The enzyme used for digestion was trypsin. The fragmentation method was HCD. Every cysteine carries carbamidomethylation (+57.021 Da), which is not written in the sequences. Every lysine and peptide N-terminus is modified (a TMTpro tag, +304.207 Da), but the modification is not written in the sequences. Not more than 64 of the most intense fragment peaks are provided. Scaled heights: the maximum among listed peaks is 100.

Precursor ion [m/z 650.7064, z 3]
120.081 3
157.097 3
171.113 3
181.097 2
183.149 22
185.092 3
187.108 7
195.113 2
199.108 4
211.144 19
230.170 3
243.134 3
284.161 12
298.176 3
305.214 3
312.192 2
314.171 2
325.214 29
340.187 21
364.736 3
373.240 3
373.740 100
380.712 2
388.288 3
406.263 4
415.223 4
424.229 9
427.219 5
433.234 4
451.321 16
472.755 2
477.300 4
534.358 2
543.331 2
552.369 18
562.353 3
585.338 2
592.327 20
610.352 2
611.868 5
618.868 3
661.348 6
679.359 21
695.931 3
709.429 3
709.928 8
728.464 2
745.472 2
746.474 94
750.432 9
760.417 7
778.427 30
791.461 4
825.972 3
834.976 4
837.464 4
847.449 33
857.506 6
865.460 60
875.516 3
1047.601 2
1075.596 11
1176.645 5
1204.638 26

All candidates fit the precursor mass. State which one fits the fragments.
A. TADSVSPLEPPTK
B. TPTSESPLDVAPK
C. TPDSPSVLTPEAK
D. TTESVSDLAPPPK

A, TADSVSPLEPPTK. Ion types: b and y; matched: 15 for A, 2 for B, 2 for C and 2 for D.

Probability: 0.99
Assignments:
internal SP-CO	157.097
internal PT-CO	171.113
internal PT-H2O	181.097
internal PL-CO	183.149
internal SP	185.092
internal SV	187.108
internal PP	195.113
internal PT	199.108
internal PL	211.144
internal LE	243.134
internal VSP	284.161
internal SPL	298.176
tag ion	305.214
y3²⁺	325.214
internal PLE	340.187
y4-H2O²⁺	364.736
y4²⁺	373.740
b1	406.263
internal SPLE	427.219
y1	451.321
b2	477.300
y2-H2O	534.358
y7²⁺	543.331
y2	552.369
b3	592.327
b4-H2O	661.348
b4	679.359
y4-H2O	728.464
y4	746.474
a5	750.432
b5-H2O	760.417
b5	778.427
a6	837.464
b6-H2O	847.449
y5-H2O	857.506
b6	865.460
y5	875.516
a8	1047.601
b8	1075.596
a9	1176.645
b9	1204.638